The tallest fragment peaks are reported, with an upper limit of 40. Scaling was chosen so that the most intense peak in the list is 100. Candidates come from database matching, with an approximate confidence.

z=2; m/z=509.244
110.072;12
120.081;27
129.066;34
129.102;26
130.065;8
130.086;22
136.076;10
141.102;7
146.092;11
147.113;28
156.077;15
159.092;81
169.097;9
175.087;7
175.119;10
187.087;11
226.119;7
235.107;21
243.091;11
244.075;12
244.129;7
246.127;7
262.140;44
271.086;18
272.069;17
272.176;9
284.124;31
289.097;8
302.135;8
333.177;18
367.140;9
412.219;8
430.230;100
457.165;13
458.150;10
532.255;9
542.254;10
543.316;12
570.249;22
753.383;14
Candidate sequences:
  QC(cam)WLPADK, probability 0.99
Modifications: carbamidomethylation on C2; Elemental formula: C45H68N12O13S; Calculated monoisotopic mass: 1016.4750 Da; Explained intensity: 65%; Bond coverage: 6 of 7; Residues the ladder does not order: Q1-C2
Fragment matches: 430.230 is y4; 159.092 is W immonium; 262.140 is y2; 284.124 is internal PAD; 147.113 is y1; 129.102 is y1-18; 130.086 is y1-17; 570.249 is b4-18; 333.177 is y3; 271.086 is b2-18; 272.069 is b2-17; 457.165 is b3-18; 543.316 is y5; 458.150 is b3-17; 169.097 is internal PA; 289.097 is b2; 412.219 is y4-18; 244.129 is y2-18; 141.102 is internal PA-28

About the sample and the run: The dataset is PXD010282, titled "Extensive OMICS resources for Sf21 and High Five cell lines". Species in the dataset: Spodoptera frugiperda and Trichoplusia ni. Sample details: strain: Sf21; material: cells; extract: tryptic peptides, high pH reversed-phase prefractionated; method: MaxQuant Andromeda peak list, HCD FTMS. enzyme=trypsin. Note that fragments of known charge are reported as if singly charged.